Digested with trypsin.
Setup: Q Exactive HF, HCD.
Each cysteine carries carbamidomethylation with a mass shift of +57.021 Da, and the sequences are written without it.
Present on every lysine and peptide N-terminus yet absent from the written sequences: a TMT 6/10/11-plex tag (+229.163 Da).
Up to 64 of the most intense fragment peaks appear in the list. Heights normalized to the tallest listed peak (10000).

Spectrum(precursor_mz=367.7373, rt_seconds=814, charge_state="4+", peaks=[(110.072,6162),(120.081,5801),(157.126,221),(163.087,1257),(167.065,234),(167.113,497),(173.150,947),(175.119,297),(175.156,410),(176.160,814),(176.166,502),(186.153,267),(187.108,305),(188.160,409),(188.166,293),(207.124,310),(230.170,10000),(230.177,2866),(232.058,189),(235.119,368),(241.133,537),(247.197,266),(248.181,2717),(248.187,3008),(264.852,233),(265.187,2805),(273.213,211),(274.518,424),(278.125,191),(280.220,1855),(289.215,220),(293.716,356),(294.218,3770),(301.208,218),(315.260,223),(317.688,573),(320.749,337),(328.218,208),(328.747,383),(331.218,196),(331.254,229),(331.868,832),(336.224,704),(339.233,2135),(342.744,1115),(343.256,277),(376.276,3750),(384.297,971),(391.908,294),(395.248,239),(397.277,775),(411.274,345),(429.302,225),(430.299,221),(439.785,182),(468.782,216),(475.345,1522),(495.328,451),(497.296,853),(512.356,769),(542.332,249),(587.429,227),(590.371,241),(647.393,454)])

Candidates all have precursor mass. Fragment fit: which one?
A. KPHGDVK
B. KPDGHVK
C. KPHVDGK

Best fit: A
Ion matches (b and y): 12 for A, 7 for B and 7 for C.

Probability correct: 0.99
Ions assigned: [(110.072, "imm H"), (230.170, "intact tag"), (274.518, "b(3) 3+"), (294.218, "b(1) 2+"), (331.868, "b(5) 3+"), (342.744, "b(2) 2+"), (376.276, "y(1)"), (411.274, "b(3) 2+"), (439.785, "b(4) 2+"), (475.345, "y(2)"), (497.296, "b(5) 2+"), (587.429, "b(1)"), (590.371, "y(3)"), (647.393, "y(4)")]